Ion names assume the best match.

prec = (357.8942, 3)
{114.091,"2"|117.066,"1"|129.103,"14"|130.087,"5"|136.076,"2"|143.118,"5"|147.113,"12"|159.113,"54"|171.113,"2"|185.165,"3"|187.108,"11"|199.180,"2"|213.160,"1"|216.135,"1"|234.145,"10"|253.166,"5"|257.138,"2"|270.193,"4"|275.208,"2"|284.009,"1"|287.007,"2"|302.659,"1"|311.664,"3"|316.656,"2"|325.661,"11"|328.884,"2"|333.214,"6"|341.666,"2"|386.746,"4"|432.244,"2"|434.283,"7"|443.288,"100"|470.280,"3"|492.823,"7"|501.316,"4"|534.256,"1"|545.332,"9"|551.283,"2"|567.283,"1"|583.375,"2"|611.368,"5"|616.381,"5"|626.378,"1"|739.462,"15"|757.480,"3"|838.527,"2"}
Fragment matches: 147.113 -> y1; 275.208 -> y2; 616.381 -> y5; 386.746 -> y6++; 443.288 -> y7++; 492.823 -> y8++; 328.884 -> y8+++; 187.108 -> b2; 129.103 -> y1-H2O; 130.087 -> y1-NH3; 501.316 -> y4-H2O; 159.113 -> a2; 185.165 -> VI-CO internal; 213.160 -> VI internal; 270.193 -> IR internal; 470.280 -> PPFK internal
Best match: SVIRPPFKK
ID confidence: 99%
Next best: -
Mods: none; Chemical formula: C51H86N14O11; Error: +0.7 ppm; Explained intensity: 68%; Protein: Dynactin subunit 5 (DCTN5, Q9BTE1); Residues: 67-75; Stretches of unproven order: P5-F7

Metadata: Organism: Homo sapiens. The sample was digested using trypsin. Acquired with HCD fragmentation.